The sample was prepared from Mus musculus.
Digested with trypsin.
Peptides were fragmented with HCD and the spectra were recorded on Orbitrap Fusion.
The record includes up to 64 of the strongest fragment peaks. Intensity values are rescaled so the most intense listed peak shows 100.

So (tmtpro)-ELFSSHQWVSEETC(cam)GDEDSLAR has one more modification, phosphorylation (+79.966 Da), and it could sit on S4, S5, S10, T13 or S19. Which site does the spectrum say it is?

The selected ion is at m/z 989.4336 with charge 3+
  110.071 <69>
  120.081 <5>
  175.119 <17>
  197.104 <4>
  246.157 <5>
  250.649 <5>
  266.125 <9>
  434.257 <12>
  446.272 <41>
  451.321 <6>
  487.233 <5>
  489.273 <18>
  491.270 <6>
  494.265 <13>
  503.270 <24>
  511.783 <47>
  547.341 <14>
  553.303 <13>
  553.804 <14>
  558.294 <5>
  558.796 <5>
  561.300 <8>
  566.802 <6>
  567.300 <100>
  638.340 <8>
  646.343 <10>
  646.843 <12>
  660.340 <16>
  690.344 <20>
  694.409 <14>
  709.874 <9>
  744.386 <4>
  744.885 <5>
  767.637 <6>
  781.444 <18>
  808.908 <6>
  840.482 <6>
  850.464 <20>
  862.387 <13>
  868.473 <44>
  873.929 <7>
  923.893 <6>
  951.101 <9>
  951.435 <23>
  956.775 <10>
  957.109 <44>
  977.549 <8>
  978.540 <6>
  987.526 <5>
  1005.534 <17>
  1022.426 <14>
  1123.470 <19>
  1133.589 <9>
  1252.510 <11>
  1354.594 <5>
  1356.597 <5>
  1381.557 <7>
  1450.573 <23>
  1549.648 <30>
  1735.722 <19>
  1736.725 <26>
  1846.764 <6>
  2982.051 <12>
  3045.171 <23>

A modification at S10 accounts for y10 at 1123.470 and y12 at 1381.557, whereas one at T13 does not. For b6++ at 503.270, b7++ at 567.300 and b5 at 868.473, S10 gives a match and placement on S5 gives none. Compatible with b6++ at 503.270, b7++ at 567.300 and b5 at 868.473: S10. Not compatible: S4. S10 carries the modification: (tmtpro)-ELFSSHQWVS(ph)EETC(cam)GDEDSLAR.

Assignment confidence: high, 99%
Peak assignments: imm. H at 110.071; imm. F at 120.081; y1 at 175.119; y2 at 246.157; int(HQ) at 266.125; b1 at 434.257; y4 at 446.272; b6-H2O++ at 494.265; b6++ at 503.270; b2 at 547.341; b7-H2O++ at 558.294; b7-H2O++ 13C at 558.796; y5 at 561.300; b7++ at 567.300; b8++ at 660.340; y6 at 690.344; b3 at 694.409; b9++ at 709.874; b10-H3PO4++ at 744.386; b10-H3PO4++ 13C at 744.885; b4 at 781.444; b11-H3PO4++ at 808.908; a5 at 840.482; b5-H2O at 850.464; y8 at 862.387; b5 at 868.473; precursor-H3PO4+++ at 956.775; b6-H2O at 987.526; b6 at 1005.534; y9 at 1022.426; y10 at 1123.470; b7 at 1133.589; y11 at 1252.510; y12 at 1381.557; y13-H3PO4 at 1450.573; y14-H3PO4 at 1549.648; y15-H3PO4 at 1735.722; y15-H3PO4 13C at 1736.725